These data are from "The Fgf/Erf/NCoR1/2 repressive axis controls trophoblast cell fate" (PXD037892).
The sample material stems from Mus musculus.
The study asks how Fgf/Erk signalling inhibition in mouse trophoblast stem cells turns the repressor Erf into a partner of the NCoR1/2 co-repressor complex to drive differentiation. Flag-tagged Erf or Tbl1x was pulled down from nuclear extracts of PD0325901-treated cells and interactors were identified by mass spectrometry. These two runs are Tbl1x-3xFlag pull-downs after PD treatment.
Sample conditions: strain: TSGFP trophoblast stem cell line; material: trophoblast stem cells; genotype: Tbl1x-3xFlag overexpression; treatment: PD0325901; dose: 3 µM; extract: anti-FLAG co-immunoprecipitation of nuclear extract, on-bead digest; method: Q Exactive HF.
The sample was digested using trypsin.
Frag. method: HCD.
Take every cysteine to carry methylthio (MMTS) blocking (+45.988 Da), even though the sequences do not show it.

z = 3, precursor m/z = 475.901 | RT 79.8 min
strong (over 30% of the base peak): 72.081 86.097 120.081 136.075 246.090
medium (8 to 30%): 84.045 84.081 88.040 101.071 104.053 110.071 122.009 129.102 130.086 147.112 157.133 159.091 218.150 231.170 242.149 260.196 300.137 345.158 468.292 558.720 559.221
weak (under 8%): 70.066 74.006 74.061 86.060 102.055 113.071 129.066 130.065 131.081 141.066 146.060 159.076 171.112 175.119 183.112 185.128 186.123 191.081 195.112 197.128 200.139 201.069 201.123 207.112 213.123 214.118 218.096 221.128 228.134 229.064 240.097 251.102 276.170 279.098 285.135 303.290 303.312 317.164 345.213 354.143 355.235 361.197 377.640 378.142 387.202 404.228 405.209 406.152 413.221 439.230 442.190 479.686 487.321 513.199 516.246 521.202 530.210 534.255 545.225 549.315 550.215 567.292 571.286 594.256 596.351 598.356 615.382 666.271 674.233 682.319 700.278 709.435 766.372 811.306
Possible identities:
1. KFEECQQNIIK (prob. 0.99)
Mods: only the fixed ones
Formula: C61H100N16O19S2
Intensity explained: 31%
Bonds covered: 7 of 10
From protein: E3 SUMO-protein ligase RanBP2 (Ranbp2, Q9ERU9)
Organism: Mus musculus
Stretches of unproven order: K1-F2, C5-Q6, N8-I9
Fragment assignments: 86.10 [imm. L/I], 120.08 [imm. F], 147.11 [y1], 129.10 [y1-H2O], 84.08 [imm. K-NH3], 84.05 [imm. E-H2O], 130.09 [y1-NH3], 101.07 [imm. Q], 260.20 [y2], 102.06 [imm. E], 406.15 [b6²⁺], 534.26 [b4], 487.32 [y4], 615.38 [y5], 598.36 [y5-NH3], 74.06 [y1²⁺], 387.20 [b3-H2O], 516.25 [b4-H2O], 276.17 [b2], 811.31 [b6], 405.21 [b3]